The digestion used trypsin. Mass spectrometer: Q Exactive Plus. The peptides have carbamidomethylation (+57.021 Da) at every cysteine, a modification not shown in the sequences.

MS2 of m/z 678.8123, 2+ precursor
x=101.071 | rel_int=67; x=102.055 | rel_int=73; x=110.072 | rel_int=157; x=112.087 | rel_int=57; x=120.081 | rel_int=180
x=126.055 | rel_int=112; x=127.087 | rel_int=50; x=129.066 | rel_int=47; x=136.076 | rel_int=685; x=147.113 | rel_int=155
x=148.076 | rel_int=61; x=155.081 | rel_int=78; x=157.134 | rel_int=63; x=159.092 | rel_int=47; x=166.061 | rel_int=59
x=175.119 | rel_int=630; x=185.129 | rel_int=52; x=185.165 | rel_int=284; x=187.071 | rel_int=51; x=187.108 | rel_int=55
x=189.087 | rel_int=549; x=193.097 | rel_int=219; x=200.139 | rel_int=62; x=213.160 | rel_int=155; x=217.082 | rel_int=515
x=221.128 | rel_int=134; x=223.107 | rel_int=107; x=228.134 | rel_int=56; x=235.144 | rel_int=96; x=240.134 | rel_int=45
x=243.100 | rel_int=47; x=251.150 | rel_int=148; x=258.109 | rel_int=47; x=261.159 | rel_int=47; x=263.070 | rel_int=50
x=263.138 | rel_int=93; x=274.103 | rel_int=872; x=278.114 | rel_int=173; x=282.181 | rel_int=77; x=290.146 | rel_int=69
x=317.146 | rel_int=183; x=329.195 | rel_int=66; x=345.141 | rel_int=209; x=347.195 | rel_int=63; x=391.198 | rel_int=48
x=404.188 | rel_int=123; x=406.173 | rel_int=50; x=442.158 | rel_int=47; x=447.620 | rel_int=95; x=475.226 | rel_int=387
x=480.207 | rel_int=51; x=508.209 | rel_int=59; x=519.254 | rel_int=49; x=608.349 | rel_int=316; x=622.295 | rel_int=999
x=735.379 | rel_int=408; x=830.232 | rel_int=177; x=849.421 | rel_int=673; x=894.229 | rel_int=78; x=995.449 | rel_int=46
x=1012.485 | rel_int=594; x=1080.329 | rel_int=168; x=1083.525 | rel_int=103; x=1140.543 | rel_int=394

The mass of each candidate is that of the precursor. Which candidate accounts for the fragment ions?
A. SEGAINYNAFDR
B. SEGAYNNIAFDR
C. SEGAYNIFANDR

Candidate C, SEGAYNIFANDR. b and y ions matched in the spectrum: 9 for A, 11 for B and 14 for C.

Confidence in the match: near certain, 99%
Peak labels:
* 175.119 = y1
* 290.146 = y2
* 404.188 = y3
* 475.226 = y4
* 622.295 = y5
* 735.379 = y6
* 849.421 = y7
* 1012.485 = y8
* 1083.525 = y9
* 1140.543 = y10
* 217.082 = b2
* 274.103 = b3
* 345.141 = b4
* 508.209 = b5
* 995.449 = y8-17
* 189.087 = a2
* 317.146 = a4
* 480.207 = a5
* 101.071 = GA-28 internal
* 129.066 = GA internal
* 187.071 = EG internal
* 200.139 = NI-28 internal
* 228.134 = NI internal
* 258.109 = EGA internal
* 261.159 = IF internal
* 278.114 = YN internal
* 391.198 = YNI internal
* 406.173 = GAYN internal
* 102.055 = E immonium
* 112.087 = R-17 immonium
* 120.081 = F immonium
* 136.076 = Y immonium